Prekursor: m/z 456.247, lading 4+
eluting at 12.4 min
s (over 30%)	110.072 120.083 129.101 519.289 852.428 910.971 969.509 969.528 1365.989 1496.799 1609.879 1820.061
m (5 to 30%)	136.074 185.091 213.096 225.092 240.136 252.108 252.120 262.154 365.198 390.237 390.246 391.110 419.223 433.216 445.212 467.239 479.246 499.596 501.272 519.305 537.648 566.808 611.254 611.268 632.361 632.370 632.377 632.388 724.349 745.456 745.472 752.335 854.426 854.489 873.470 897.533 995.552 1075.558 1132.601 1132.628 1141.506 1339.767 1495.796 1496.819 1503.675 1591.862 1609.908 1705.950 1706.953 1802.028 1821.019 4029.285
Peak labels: 110.072 [imm. H], 136.074 [imm. Y], 185.091 [a2], 252.108 [int. GGH], 262.154 [y2], 365.198 [int. IGGH], 390.237 [int. YLL], 390.246 [y3], 501.272 [y4-H2O], 519.289 [y4], 566.808 [y9²⁺], 632.370 [y5], 745.456 [y6], 995.552 [y8], 1132.601 [y9], 1496.799 [y13], 1591.862 [y14-H2O], 1609.879 [y14]
Best hit: DPIGGHIHSYLLEKSR - almost certain
Protein: Unconventional myosin-Ig (MYO1G, B0I1T2)
Taxon: Homo sapiens
Precursor neutral mass: 1820.959 Da
Residues the ladder does not order: D1-P2, G4-I7, S9-Y10, S15-R16

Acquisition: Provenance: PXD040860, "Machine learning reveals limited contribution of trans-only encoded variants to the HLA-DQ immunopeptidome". The analysed material came from Homo sapiens. The sample: run type: fraction series; strain: IHW09061; material: HLA-homozygous B lymphoblastoid cells; medium: RPMI with 15% fetal bovine serum and sodium pyruvate; extract: HLA-DQ-bound peptides (SPVL3 antibody affinity eluate); fraction: RP-HPLC fraction 20. Prep note: protease digestion skipped. Instrument for these spectra: TripleTOF 5600.